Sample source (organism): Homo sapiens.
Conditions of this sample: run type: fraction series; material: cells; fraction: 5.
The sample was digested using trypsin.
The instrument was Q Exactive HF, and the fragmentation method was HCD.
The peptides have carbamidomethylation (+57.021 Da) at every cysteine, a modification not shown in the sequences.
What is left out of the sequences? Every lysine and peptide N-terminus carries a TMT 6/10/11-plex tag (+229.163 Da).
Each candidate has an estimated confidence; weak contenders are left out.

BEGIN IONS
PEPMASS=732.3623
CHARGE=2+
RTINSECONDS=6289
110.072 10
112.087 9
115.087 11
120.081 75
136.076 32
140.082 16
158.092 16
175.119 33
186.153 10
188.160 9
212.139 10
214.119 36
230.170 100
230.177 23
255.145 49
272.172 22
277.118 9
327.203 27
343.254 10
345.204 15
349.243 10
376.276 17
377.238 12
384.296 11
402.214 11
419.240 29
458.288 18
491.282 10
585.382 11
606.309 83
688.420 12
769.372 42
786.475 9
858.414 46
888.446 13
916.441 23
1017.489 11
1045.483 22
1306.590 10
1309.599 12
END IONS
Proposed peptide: FNDYFEFPR (high, 99%)
Mods: only the fixed ones
Chemical formula: C68[13C]4H95N14[15N]O18
Calculated mass: 1462.7084 Da
Share of listed intensity explained: 70%
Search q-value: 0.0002
Observed mass: 1462.710 Da
Labelled peaks: 112.09 -> Imm-R-NH3, 120.08 -> Imm-F, 136.08 -> Imm-Y, 158.09 -> y1-NH3, 175.12 -> y1, 230.17 -> cleaved tag, 255.15 -> y2-NH3, 272.17 -> y2, 277.12 -> int FE, 349.24 -> a1, 377.24 -> b1, 402.21 -> y3-NH3, 419.24 -> y3, 491.28 -> b2, 606.31 -> b3, 769.37 -> b4, 858.41 -> y6, 888.45 -> a5, 916.44 -> b5, 1017.49 -> a6, 1045.48 -> b6